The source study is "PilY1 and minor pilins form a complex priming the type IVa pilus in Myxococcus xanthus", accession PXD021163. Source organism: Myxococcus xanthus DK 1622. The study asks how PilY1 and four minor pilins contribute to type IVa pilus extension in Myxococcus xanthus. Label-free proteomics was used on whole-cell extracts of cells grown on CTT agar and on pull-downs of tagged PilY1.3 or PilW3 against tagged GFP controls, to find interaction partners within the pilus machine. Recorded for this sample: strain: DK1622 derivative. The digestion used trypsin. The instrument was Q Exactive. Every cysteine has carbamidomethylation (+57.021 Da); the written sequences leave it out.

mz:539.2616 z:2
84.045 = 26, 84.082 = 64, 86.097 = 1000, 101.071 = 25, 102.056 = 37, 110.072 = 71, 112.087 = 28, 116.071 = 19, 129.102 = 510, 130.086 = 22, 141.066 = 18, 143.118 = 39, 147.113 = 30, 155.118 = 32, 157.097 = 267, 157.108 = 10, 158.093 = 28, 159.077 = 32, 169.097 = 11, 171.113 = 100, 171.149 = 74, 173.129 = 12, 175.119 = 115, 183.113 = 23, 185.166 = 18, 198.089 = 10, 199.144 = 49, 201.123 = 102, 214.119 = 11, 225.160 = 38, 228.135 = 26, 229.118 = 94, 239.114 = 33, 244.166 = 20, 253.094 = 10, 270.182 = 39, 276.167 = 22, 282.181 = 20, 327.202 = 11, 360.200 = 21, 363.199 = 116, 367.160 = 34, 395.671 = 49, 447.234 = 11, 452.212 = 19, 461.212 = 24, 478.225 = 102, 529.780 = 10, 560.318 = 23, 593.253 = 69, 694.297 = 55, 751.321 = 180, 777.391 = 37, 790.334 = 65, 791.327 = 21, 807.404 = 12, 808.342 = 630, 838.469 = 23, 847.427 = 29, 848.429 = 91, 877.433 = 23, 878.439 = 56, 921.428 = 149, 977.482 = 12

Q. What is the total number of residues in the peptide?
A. Residue count: 11.

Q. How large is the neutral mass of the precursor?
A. From (m/z − 1.00728) × 2 we get 1076.509 Da.

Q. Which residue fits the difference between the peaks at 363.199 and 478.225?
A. Spacing 115.026 -> aspartate (D), residue mass 115.027.

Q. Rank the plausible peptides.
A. GVLGGTDDSTR (very high, 99%)

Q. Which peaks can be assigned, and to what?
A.
mz,ion
86.10,L/I immonium
112.09,R-NH3 immonium
129.10,a2
141.07,int. GT-H2O
143.12,int. LG-CO
157.10,b2
157.11,y1-H2O
158.09,y1-NH3
159.08,int. GT
171.11,int. LG
175.12,y1
228.14,int. LGG
270.18,b3
276.17,y2
327.20,b4
363.20,y3
367.16,y7-H2O++
395.67,y8-H2O++
452.21,y9-H2O++
478.23,y4
593.25,y5
694.30,y6
751.32,y7
790.33,y8-H2O
808.34,y8
921.43,y9